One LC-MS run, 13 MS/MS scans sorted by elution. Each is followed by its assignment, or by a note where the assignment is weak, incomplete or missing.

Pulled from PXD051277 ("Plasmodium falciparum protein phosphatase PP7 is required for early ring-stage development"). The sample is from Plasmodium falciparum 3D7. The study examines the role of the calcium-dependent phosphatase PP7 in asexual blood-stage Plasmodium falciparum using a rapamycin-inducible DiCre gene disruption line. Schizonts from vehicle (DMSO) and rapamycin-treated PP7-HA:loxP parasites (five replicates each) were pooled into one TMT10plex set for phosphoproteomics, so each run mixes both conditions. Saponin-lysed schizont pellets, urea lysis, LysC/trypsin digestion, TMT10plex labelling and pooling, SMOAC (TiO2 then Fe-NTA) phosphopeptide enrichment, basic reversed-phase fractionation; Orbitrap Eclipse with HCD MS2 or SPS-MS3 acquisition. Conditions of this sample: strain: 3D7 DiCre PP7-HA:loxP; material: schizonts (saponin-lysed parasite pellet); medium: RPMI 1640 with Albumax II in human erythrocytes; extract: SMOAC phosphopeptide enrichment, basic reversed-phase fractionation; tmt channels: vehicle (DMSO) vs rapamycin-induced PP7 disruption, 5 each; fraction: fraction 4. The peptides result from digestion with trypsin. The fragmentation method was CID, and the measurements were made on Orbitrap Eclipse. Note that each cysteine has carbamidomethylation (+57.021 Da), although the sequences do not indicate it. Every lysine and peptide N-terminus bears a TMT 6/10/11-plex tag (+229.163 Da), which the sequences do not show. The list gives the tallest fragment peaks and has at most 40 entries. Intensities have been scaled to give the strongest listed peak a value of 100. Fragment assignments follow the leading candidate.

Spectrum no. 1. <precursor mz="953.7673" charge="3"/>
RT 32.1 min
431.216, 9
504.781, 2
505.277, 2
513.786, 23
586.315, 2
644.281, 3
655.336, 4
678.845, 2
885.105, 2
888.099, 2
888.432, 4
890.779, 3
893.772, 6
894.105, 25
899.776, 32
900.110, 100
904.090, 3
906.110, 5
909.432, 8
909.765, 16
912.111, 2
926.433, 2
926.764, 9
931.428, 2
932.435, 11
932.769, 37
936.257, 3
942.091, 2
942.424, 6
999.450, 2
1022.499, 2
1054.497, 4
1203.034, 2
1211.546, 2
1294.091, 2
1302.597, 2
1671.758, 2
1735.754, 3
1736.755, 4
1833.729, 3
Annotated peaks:
  513.786 y6^2
  678.845 y9^2 +TND
  586.315 b3 +NQN
  999.450 b6 +S(ph)FV
  1833.729 b13
  504.781 y6-18^2
  505.277 y6-17^2
  655.336 b4-98
  1735.754 b13-98
  932.435 parent-64^3
  1736.755 b13-98 isotope
Leading candidate: NQNS(ph)FVM(ox)NNETNDHNENRK, probability 0.90
Mods: phosphorylation on S4 and oxidation on M7
Molecular formula: C107[13C]8H182N35[15N]2O44PS
Calculated monoisotopic mass: 2858.2809 Da
Explained intensity: 16%
Taxon: Plasmodium falciparum

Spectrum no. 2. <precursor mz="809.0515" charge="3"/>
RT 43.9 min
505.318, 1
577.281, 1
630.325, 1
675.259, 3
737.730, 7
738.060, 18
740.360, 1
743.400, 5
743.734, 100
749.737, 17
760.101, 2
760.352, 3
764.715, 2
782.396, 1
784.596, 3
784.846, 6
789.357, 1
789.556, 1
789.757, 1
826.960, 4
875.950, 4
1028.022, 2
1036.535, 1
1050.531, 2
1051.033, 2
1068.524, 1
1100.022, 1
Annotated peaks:
  505.318 y2 +EK
  875.950 y10^2
  675.259 b3 +S(ph)YD
  630.325 b6^2 +NKI
  1068.524 y7-98
  826.960 y10-98^2
  577.281 b3-98
Leading candidate: S(ph)YDNKIS(ph)NNHEEK, probability 0.90
Mods: phosphorylation on S1 and phosphorylation on S7
Molecular formula: C89[13C]12H162N23[15N]3O38P2
Calculated monoisotopic mass: 2424.1332 Da
Explained intensity: 8%
Taxon: Plasmodium falciparum

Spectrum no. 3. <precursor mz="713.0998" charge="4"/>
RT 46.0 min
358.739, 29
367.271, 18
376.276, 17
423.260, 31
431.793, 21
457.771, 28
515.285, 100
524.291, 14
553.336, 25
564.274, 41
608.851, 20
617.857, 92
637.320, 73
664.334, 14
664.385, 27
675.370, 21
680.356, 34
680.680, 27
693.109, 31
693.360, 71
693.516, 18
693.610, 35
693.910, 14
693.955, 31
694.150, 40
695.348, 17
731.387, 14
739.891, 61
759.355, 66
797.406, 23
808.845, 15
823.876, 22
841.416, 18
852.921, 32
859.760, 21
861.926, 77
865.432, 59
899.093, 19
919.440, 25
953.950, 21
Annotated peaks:
  376.276 y1 +K
  431.793 y3^2 +KE
  553.336 y5^2 +NE
  823.876 b11-98^2
Leading candidate: RNNNNWFNNCT(ph)NEKEK, probability 0.40

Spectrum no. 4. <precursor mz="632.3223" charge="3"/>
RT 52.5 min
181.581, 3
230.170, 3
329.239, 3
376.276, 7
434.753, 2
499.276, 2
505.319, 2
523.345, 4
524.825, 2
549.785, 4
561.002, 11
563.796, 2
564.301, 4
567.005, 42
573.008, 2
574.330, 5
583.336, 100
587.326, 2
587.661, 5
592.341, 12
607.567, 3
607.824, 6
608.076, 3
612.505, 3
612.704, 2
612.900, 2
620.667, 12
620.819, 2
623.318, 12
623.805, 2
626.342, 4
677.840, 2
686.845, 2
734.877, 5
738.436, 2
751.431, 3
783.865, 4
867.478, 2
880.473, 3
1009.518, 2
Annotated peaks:
  376.276 y1 +K
  524.825 y5^2
  783.865 y9^2
  329.239 b1 +V
  734.877 y9-98^2
  230.170 tag ion
Leading candidate: VPS(ph)SS(ph)EKADK, probability 0.15; VPSS(ph)S(ph)EKADK, probability 0.10; VPS(ph)S(ph)SEKADK, probability 0.10

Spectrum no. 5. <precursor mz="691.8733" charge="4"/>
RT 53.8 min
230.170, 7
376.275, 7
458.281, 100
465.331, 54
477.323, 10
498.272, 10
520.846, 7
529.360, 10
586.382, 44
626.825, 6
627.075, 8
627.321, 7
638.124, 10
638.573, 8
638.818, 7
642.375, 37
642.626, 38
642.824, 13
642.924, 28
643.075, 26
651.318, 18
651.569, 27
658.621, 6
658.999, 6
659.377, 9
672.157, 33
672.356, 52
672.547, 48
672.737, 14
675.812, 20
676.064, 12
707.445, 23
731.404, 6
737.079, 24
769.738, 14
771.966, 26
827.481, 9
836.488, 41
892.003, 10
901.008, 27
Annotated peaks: none
Leading candidate: no peptide assigned

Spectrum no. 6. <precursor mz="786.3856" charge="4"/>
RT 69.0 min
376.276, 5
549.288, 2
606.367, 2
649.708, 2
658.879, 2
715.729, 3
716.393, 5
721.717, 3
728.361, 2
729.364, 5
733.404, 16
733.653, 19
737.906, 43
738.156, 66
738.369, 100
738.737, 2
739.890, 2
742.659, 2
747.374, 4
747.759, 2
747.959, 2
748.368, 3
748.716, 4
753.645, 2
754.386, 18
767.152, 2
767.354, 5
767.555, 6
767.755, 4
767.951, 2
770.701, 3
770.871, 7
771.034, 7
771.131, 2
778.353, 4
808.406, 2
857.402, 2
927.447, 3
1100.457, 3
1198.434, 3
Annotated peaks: none
Leading candidate: not identified

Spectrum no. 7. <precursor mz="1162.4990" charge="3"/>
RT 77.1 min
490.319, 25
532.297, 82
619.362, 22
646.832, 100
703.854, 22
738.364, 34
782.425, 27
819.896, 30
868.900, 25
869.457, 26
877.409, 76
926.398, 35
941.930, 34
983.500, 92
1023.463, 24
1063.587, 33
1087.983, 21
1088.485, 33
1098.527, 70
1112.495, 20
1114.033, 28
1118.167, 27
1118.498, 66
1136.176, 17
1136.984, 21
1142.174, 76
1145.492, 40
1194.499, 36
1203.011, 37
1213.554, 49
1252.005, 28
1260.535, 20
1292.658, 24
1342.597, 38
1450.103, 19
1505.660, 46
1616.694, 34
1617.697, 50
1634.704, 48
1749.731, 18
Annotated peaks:
  490.319 y2 +NK
  619.362 y3 +E
  782.425 y4 +Y
  869.457 y5 +S
  983.500 y6 +N
  1098.527 y7 +D
  1213.554 y8 +D
  1342.597 y9 +E
  1505.660 y10 +Y
  1634.704 y11 +E
  1749.731 y12 +D
  1063.587 b5
  532.297 b5^2
  1292.658 b7 +ND
  646.832 b7^2
  703.854 b8^2 +N
  926.398 b11^2 +S(ph)YD
  1252.005 b16^2
  1616.694 y11-18
  738.364 b9-98^2
  819.896 b10-98^2
  877.409 b11-98^2
  941.930 b12-98^2
  1023.463 b13-98^2
  1087.983 b14-98^2
  1145.492 b15-98^2
  1203.011 b16-98^2
  1088.485 b14-98^2 isotope
  1617.697 y11-18 isotope
Leading candidate: MKTEDNDNS(ph)YDEYEDDNSYENK, probability 0.98
Mods: phosphorylation on S9
Molecular formula: C134[13C]12H217N31[15N]3O60PS
Calculated monoisotopic mass: 3484.4746 Da
Explained intensity: 77%
Taxon: Plasmodium falciparum

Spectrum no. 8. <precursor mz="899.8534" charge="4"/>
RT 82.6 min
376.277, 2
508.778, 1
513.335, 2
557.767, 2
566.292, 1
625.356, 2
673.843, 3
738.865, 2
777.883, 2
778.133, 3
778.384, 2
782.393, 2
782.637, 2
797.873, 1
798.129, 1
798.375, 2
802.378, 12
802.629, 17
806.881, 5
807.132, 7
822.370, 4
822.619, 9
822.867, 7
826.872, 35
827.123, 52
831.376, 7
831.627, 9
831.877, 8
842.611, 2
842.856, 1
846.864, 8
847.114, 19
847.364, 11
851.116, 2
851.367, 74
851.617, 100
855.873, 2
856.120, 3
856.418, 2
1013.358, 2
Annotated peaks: none
Leading candidate: unidentified

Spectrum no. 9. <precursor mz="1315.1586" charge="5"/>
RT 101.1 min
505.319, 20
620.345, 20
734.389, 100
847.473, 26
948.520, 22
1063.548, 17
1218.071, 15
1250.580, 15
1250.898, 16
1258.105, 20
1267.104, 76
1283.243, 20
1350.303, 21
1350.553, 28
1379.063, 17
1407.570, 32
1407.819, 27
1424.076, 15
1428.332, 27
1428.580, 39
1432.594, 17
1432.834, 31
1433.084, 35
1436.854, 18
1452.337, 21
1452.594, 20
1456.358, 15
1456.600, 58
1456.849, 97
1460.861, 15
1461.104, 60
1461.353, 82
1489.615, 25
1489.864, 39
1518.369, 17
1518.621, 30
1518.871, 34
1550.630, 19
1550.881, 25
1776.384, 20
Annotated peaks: none
Leading candidate: unidentified

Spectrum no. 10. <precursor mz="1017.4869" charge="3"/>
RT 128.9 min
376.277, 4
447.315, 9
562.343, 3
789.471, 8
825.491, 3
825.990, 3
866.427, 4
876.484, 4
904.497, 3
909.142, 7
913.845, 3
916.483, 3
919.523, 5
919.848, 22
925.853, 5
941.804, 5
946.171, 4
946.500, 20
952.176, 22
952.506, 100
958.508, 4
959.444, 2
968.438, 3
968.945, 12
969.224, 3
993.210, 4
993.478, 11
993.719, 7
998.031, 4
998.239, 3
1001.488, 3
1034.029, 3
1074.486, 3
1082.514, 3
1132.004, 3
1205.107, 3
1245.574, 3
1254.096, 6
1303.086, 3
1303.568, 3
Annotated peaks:
  376.277 y1 +K
  447.315 y2 +A
  562.343 y3 +D
  968.438 b15-17^2
Leading candidate: EEKM(ox)APGGS(ph)PRGSGGGNDYSDAK, probability 0.30; EEKM(ox)APGGSPRGSGGGNDYS(ph)DAK, probability 0.15; EEKM(ox)APGGSPRGS(ph)GGGNDYSDAK, probability 0.10

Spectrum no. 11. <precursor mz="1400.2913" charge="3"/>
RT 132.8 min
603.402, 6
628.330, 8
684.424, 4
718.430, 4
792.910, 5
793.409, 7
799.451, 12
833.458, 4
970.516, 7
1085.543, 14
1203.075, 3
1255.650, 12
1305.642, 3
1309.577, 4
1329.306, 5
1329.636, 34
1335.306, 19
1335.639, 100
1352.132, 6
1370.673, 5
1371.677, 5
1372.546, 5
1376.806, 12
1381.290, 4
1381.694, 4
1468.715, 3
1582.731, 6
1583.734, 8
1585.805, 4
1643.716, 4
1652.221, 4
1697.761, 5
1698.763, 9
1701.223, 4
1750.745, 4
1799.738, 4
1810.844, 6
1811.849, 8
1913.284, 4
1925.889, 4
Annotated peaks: none
Leading candidate: no peptide assigned

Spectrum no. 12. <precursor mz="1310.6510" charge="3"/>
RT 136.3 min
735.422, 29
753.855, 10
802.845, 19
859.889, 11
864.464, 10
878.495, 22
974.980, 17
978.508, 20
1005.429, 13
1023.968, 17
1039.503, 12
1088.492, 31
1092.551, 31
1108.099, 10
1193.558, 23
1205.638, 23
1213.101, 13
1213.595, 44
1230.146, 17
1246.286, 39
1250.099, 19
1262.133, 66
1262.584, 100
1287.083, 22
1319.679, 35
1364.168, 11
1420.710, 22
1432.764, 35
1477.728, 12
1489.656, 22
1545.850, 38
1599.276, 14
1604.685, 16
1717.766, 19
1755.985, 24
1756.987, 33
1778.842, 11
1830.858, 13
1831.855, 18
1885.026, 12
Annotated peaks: none
Leading candidate: unassigned

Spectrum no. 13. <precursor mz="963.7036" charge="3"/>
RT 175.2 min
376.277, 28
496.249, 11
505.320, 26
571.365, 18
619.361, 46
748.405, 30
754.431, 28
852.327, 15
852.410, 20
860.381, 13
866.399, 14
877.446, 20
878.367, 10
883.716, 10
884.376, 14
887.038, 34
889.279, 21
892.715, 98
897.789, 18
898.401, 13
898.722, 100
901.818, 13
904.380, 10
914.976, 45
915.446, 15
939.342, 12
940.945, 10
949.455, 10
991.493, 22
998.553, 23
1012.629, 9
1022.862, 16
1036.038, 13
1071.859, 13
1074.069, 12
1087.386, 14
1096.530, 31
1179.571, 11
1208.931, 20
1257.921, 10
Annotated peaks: none
Leading candidate: unidentified